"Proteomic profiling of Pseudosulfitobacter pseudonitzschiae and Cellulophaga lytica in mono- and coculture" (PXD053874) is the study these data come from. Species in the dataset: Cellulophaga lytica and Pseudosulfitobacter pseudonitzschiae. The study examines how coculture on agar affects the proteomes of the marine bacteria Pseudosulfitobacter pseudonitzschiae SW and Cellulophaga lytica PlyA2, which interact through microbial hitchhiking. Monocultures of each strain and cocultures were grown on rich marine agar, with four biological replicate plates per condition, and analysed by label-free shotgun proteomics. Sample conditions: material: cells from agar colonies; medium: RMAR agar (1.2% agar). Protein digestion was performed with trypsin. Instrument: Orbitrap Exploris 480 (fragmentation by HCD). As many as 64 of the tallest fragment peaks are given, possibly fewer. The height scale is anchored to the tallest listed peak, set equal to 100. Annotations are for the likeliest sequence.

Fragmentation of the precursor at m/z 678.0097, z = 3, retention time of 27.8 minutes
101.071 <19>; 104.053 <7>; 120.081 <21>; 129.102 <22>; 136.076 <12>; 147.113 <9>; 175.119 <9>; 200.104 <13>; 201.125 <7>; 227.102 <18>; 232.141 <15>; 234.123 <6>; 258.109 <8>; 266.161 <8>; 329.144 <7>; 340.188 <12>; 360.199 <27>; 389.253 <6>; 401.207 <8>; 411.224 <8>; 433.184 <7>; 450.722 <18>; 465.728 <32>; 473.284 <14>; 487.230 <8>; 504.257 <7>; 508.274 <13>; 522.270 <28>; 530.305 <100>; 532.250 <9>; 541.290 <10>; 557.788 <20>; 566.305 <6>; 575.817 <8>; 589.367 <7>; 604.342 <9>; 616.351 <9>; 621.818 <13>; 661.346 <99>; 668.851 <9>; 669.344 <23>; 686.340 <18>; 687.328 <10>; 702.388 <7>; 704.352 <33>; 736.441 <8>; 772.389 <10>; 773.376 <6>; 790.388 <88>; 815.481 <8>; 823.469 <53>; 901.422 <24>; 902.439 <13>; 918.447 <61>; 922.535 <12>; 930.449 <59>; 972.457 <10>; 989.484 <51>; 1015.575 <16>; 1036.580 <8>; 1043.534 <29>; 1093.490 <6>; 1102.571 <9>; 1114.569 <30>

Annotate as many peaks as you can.
175.119 = y1 +R; 232.141 = y2 +G; 360.199 = y3 +Q; 473.284 = y4 +I; 530.305 = y5 +G; 661.346 = y6 +M; 790.388 = y7 +E; 918.447 = y8 +Q; 989.484 = y9 +A; 1102.571 = y10 +I; 266.161 = b2 +KH; 541.290 = b4 +FQ; 704.352 = b5 +Y; 401.207 = b6++ +P; 930.449 = b7 +E; 465.728 = b7++; 1043.534 = b8 +I; 522.270 = b8++; 1114.569 = b9 +A; 557.788 = b9++; 621.818 = b10++ +Q; 686.340 = b11++ +E; 901.422 = y8-NH3; 450.722 = y8-H2O++; 972.457 = y9-NH3; 687.328 = b5-NH3; 200.104 = int(AQ); 227.102 = int(PE); 258.109 = int(QE); 329.144 = int(AQE); 340.188 = int(PEI); 411.224 = int(PEIA); 101.071 = immonium Q; 104.053 = immonium M; 120.081 = immonium F; 136.076 = immonium Y

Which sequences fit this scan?
KHFQYPEIAQEMGIQGR 0.99

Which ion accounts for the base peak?
At m/z 530.305 the ion is y5, which denotes the last 5 residues (GIQGR), charge 1+.

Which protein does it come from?
TonB family protein (Celly_1880, F0RCK6, Cellulophaga lytica), residues 162 to 178.